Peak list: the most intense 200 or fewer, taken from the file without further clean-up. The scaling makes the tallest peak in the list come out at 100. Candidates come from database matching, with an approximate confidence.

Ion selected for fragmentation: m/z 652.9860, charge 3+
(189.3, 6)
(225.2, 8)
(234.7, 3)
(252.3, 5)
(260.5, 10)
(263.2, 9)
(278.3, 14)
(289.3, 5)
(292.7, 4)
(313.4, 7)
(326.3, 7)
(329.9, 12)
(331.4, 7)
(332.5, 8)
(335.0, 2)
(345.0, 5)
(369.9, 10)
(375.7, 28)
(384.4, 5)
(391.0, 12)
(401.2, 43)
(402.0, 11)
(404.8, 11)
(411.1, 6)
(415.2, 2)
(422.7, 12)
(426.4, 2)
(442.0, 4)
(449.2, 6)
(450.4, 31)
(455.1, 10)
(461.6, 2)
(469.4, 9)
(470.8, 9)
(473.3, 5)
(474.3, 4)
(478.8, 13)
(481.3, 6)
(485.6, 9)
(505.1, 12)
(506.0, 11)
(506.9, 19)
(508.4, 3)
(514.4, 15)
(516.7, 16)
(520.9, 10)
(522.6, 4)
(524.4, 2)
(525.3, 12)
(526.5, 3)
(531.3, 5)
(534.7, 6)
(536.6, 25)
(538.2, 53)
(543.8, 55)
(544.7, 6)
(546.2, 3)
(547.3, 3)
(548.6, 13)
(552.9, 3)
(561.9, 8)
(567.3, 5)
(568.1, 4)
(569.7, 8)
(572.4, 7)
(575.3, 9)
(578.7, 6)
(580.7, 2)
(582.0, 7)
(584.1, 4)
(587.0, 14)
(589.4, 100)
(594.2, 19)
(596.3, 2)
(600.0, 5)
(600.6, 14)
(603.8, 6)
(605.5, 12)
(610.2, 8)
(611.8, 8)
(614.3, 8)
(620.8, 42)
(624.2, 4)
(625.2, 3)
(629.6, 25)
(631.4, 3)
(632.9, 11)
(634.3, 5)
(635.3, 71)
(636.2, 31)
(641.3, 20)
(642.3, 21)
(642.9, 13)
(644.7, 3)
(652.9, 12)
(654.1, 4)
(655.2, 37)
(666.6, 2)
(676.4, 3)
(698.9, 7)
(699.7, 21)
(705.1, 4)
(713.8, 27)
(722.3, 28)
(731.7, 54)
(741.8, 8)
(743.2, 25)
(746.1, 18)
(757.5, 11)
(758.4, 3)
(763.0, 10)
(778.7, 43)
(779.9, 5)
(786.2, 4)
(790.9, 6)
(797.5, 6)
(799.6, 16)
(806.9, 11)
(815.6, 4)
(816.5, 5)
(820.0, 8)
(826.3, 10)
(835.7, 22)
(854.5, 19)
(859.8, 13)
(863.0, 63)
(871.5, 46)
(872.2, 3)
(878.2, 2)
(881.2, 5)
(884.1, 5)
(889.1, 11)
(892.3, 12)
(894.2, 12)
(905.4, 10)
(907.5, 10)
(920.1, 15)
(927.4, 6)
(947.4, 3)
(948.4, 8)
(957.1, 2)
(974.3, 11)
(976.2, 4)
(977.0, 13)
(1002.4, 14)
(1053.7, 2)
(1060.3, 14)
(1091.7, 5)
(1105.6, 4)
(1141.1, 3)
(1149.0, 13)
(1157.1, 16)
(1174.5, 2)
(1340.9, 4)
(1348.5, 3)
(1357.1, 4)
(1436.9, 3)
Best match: SQEKHSEEMNDQLLIR (confident, 99%)
Theoretical neutral mass: 1955.9371 Da; Bonds covered: 12 of 15; Source protein: Lysine--tRNA ligase (lysS, A0A2T5IPC8); Organism: Trichococcus patagoniensis; Neutral mass: 1955.936 Da; Stretches of unproven order: S1-E3, S6-E7
Explained peaks:
345.0 b3
401.2 y3
455.1 b4-H2O
473.3 b4
514.4 y4
538.2 y13^3+
543.8 b9^2+
600.6 b10^2+
610.2 b5
642.3 y5
722.3 b12^2+
743.2 y12^2+
757.5 y6
758.4 y6 iso1
778.7 b13^2+
806.9 y13^2+
826.3 b7
835.7 b14^2+
854.5 y7-NH3
871.5 y7
892.3 b15^2+
1002.4 y8

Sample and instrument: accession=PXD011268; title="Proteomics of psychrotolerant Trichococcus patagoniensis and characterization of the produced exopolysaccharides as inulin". The material is from Trichococcus patagoniensis. The enzyme used for digestion was trypsin. Which instrument and fragmentation? LTQ Orbitrap and CID. Expect fragment mass errors of up to 0.5 m/z.